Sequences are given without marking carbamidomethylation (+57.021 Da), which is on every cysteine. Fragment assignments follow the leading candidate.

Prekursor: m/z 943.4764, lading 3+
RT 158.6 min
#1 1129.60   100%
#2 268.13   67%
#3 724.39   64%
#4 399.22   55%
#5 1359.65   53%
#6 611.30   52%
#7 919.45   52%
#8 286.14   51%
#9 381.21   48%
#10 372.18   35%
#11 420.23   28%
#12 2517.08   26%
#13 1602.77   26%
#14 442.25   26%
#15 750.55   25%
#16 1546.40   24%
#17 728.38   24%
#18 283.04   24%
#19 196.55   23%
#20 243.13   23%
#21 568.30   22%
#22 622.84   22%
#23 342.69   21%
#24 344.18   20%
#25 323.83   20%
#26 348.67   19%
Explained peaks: {"243.13": "internal IE", "268.13": "b3-H2O", "286.14": "b3", "344.18": "internal TIE", "372.18": "internal LEE", "381.21": "b4-H2O", "399.22": "b4", "420.23": "y3", "611.30": "b6-H2O", "724.39": "b7-H2O", "919.45": "y7", "1129.60": "y9", "1359.65": "y11", "1602.77": "y14"}
Call: (ac)-AATIETLLEEISGVDDPIEELQCLK
Probability: 90%
PTMs: acetylation on the N-terminus; Molecular formula: C122H202N28O46S; Theoretical neutral mass: 2827.4049 Da; Intensity explained: 71%; Bond coverage: 7 of 24; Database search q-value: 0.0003; From protein: 26S proteasome non-ATPase regulatory subunit 5 (PSMD5, A0A671W8D0); Protein's organism: Sparus aurata; Residues whose order the peaks leave open: A1-T3, E5-I11, S12-V14, P17-I18, E19-Q22, C23-K25

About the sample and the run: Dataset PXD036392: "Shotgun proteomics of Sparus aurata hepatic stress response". The sample was obtained from Sparus aurata. Conditions of this sample: material: liver; trial: net handling; time: 45 days. The digest was prepared with trypsin. Instrument used: Q Exactive.